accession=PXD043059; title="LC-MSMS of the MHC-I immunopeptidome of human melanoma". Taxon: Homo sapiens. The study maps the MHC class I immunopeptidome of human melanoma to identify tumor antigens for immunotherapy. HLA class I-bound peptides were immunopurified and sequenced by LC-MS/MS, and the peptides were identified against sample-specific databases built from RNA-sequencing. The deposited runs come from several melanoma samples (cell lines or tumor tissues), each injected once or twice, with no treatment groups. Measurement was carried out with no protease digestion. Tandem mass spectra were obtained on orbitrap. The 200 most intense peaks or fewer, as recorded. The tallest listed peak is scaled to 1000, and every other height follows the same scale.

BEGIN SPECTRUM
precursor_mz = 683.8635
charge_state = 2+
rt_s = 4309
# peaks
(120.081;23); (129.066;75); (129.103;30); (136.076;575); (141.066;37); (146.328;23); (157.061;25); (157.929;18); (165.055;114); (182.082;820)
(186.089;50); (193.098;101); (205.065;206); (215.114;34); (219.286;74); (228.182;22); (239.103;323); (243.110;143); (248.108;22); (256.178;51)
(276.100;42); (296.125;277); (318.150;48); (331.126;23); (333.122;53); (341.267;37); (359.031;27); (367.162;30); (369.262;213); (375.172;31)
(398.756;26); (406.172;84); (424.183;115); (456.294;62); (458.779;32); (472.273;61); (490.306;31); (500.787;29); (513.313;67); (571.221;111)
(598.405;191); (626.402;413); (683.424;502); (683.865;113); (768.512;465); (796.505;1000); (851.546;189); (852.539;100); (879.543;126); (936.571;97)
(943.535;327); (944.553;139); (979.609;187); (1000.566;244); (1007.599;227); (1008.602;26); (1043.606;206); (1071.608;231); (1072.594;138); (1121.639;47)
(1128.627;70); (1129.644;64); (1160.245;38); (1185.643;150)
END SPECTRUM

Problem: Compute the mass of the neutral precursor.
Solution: First m/z − 1.00728, then × 2: 1365.712 Da.

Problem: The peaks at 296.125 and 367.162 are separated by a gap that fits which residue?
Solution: Measured gap 71.037 versus residue mass 71.037: a match to alanine (A).

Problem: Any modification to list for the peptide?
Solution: Yes, report oxidation on M9.

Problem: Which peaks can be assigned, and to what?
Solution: 129.066 internal GA; 136.076 imm Y; 182.082 y1; 186.089 internal GAG; 205.065 internal M(ox)G; 228.182 a2; 239.103 y2; 243.110 internal GAGG; 256.178 b2; 276.100 internal M(ox)GA; 296.125 y3; 318.150 internal GLM(ox); 333.122 internal M(ox)GAG; 341.267 a3; 367.162 y4; 369.262 b3; 375.172 internal GLM(ox)G; 398.756 b8++; 424.183 y5; 456.294 b4; 472.273 b9++; 500.787 b10++; 513.313 b5; 571.221 y6; 598.405 a6; 626.402 b6; 683.865 prec++; 768.512 a8; 796.505 b8; 879.543 b9-CH4SO; 936.571 b10-CH4SO; 943.535 b9; 1000.566 b10; 1007.599 b11-CH4SO; 1008.602 b11-CH4SO isotope; 1043.606 a11; 1071.608 b11; 1121.639 b13-CH4SO; 1128.627 b12; 1185.643 b13

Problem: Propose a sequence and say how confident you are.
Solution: RVLSGLGLM(ox)GAGGY
Conf.: almost certain, 99%